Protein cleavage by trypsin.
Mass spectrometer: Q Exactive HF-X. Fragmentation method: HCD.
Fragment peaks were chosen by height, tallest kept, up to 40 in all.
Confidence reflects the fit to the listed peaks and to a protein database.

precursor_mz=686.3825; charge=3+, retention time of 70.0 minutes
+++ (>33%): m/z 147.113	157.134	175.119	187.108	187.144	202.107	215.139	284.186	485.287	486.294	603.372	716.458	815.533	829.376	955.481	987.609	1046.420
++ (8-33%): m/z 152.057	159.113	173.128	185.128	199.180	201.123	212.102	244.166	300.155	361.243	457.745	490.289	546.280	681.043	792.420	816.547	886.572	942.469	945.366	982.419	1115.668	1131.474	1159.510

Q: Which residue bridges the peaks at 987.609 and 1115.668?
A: The gap comes to 128.059. The residue that fits is glutamine (Q), residue mass 128.059.

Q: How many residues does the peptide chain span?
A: 19 amino acid residues.

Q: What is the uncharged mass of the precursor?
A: The neutral mass is 2056.126 Da, from (m/z − 1.00728) × 3.

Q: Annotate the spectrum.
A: 147.11 (y1+ +K), 361.24 (y3+ +TL), 490.29 (y4+ +E), 603.37 (y5+ +I), 716.46 (y6+ +L), 815.53 (y7+ +V), 886.57 (y8+ +A), 987.61 (y9+ +T), 1115.67 (y10+ +Q), 187.11 (b2+ +VS), 829.38 (b8+), 942.47 (b9+ +I), 159.11 (a2+)

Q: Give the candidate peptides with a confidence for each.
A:
* VSGSLHM[+15.9949]TIQTAVLIETLK (confidence 0.99)